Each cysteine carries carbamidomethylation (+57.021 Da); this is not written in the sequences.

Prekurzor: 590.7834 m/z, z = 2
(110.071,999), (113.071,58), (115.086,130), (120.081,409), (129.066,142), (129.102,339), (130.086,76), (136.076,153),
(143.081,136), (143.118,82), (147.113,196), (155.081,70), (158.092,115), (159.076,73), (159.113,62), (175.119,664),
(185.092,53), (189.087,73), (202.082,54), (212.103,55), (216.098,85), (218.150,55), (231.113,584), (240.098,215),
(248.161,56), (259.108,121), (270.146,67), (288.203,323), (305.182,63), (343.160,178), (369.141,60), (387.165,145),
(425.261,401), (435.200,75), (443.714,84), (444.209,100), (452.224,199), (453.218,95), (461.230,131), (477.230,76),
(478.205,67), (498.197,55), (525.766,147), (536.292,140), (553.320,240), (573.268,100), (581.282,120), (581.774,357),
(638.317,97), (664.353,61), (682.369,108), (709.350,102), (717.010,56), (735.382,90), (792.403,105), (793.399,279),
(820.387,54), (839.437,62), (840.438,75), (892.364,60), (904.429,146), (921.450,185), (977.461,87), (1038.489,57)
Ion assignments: a2+ 115.086, imm F 120.081, y1-H2O+ 129.102, y1-NH3+ 130.086, b2+ 143.081, y1+ 147.113, b3-H2O+ 212.103, y2+ 248.161, precursor-H2O++ 581.774, y5+ 638.317, y6+ 709.350, y7-NH3+ 820.387, y9+ 1038.489
Hits:
1) AASNQADFQTK, 99%
Modified residues: none
Mass error: +0.2 ppm

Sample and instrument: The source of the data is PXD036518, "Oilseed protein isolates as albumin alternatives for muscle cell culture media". Protein digestion was performed with trypsin. Instrument = Orbitrap Exploris 480; fragmentation = HCD.